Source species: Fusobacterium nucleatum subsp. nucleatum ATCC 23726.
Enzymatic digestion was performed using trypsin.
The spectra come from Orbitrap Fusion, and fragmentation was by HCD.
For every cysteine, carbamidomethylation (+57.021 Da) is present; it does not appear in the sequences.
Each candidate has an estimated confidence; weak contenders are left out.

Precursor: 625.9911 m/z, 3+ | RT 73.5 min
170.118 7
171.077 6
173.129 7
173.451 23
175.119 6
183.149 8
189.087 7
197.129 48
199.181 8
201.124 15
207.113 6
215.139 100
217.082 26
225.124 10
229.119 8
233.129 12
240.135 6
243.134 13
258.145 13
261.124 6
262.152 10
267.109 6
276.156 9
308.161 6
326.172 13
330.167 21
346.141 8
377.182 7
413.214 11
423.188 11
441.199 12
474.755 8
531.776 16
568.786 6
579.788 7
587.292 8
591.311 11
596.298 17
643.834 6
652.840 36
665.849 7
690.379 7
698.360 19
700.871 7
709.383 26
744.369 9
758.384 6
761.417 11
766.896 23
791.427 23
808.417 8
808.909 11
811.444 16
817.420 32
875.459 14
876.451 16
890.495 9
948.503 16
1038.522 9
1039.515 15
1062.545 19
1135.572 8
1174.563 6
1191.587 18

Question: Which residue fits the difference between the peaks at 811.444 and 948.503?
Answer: Between the peaks lies a gap of 137.059, matching histidine (H), for which the residue mass is 137.059.

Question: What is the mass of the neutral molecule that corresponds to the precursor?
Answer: 1874.951 Da, from (m/z − 1.00728) × 3.

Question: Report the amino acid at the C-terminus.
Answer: Residue: lysine (K).

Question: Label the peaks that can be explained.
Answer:
ion	m/z
a2	215.139
y10^2	652.840
y13^2	817.420
TD internal	217.082
y11^2	709.383
y12^2	766.896
ITD internal	330.167
y8	1062.545
y5	698.360
y9	1191.587
y9^2	596.298
y6	811.444
y8^2	531.776
y7	948.503
DL-28 internal	201.124
y2-18	258.145
b3-18	326.172
b2	243.134
b4-18	441.199
y3	413.214
y13-17^2	808.909
b2-18	225.124
y2	276.156
DL internal	229.119
y7^2	474.755
y13-18^2	808.417
y9-18^2	587.292
TD-28 internal	189.087
y11-17^2	700.871
EH internal	267.109
y9-17	1174.563
y12-17^2	758.384
y3^2	207.113
y10-18^2	643.834

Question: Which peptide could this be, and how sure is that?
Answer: {"EITDLLENHIREHEK": "almost certain"}
Looks chimeric with: IPYNSLISGER [z=2] - y1 175.119, y7 761.417, y8 875.459, y9 1038.522, y10 1135.572